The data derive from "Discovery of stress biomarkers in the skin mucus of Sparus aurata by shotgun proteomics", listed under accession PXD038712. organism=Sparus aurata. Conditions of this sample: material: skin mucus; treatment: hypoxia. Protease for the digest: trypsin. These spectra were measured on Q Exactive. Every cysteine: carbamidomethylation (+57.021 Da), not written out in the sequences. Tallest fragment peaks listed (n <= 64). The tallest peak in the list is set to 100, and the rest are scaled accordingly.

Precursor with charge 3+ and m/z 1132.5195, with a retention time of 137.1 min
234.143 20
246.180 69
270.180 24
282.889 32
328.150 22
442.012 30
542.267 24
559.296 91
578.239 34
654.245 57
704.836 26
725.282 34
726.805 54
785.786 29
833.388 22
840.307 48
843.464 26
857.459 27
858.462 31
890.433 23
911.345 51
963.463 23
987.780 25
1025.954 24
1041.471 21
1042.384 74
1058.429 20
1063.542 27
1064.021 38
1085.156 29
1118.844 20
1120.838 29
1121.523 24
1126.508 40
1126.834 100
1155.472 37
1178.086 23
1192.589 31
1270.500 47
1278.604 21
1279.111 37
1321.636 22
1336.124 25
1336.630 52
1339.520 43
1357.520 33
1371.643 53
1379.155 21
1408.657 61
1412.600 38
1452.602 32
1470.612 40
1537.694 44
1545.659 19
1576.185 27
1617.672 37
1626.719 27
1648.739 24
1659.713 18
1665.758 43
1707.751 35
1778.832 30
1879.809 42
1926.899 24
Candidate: (ac)-TSDGNHADAMLDSLFIQESEEGYRNPTEVK (confidence 99%)
Cleavages seen: 19 of 29; Protein match: TNNI3 interacting kinase (TNNI3K, A0A671UTZ8); Observed mass: 3394.537 Da
Peak labels:
234.143 20 ?
246.180 69 y2+
270.180 24 ?
282.889 32 ?
328.150 22 internal PTE
442.012 30 ?
542.267 24 ?
559.296 91 ?
578.239 34 b11++
654.245 57 b6+
704.836 26 y12++
725.282 34 b7+
726.805 54 b14-H2O++
785.786 29 ?
833.388 22 y14++
840.307 48 b8+
843.464 26 y7+
857.459 27 ?
858.462 31 ?
890.433 23 ?
911.345 51 b9+
963.463 23 y16++
987.780 25 ?
1025.954 24 ?
1041.471 21 ?
1042.384 74 b10+
1058.429 20 ?
1063.542 27 y9+
1064.021 38 ?
1085.156 29 ?
1118.844 20 ?
1120.838 29 ?
1121.523 24 ?
1126.508 40 prec-H2O+++
1126.834 100 prec-NH3+++
1155.472 37 b11+
1178.086 23 ?
1192.589 31 y10+
1270.500 47 b12+
1278.604 21 y22++
1279.111 37 y22++ isotope
1321.636 22 y11+
1336.124 25 y23++
1336.630 52 y23++ isotope
1339.520 43 b13-H2O+
1357.520 33 b13+
1371.643 53 y24++
1379.155 21 ?
1408.657 61 y12+
1412.600 38 ?
1452.602 32 b14-H2O+
1470.612 40 b14+
1537.694 44 y13+
1545.659 19 ?
1576.185 27 ?
1617.672 37 b15+
1626.719 27 y29++
1648.739 24 y14-NH3+
1659.713 18 ?
1665.758 43 y14+
1707.751 35 ?
1778.832 30 y15+
1879.809 42 ?
1926.899 24 ?